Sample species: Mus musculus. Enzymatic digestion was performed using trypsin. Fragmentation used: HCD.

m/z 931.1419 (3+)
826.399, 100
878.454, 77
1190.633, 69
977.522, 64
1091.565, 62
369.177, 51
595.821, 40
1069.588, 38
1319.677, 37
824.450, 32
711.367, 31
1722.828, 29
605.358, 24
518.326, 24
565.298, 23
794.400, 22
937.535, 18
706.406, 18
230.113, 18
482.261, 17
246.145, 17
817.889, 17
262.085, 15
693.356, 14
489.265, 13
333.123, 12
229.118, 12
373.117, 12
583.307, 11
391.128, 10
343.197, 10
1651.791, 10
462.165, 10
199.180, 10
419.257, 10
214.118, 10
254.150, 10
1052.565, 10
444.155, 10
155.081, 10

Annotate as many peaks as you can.
- y2 +LN, 246.145
- y10, 1069.588
- b1 +(tmtpro)-N, 419.257
- b2 +V, 518.326
- b3 +S, 605.358
- b4 +T, 706.406
- b6 +GD, 878.454
- b7 +V, 977.522
- b8 +N, 1091.565
- b9 +V, 1190.633
- b10 +E, 1319.677
- b13 +M(ox)NA, 1651.791
- b14 +A, 1722.828
- y2-NH3, 229.118
- y10-NH3, 1052.565
- PG internal, 155.081
- VN internal, 214.118
- TQ internal, 230.113
- PGV internal, 254.150
- M(ox)N internal, 262.085
- M(ox)NA internal, 333.123
- LTQ internal, 343.197
- PGVD internal, 369.177
- EM(ox)N-H2O internal, 373.117
- EM(ox)N internal, 391.128
- EM(ox)NA internal, 462.165
- PGVDL internal, 482.261
- PGVDLT internal, 583.307

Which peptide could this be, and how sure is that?
(tmtpro)-NVSTGDVNVEM(ox)NAAPGVDLTQLLN
Confidence: 0.99

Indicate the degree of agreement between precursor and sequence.
Computed m/z 931.1416, giving +0.3 ppm error.

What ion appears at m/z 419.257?
The m/z 419.257 peak is b1, meaning the first residue (N), charge 1+.

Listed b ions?
b1, b2, b3, b4, b6, b7, b8, b9, b10, b13 and b14.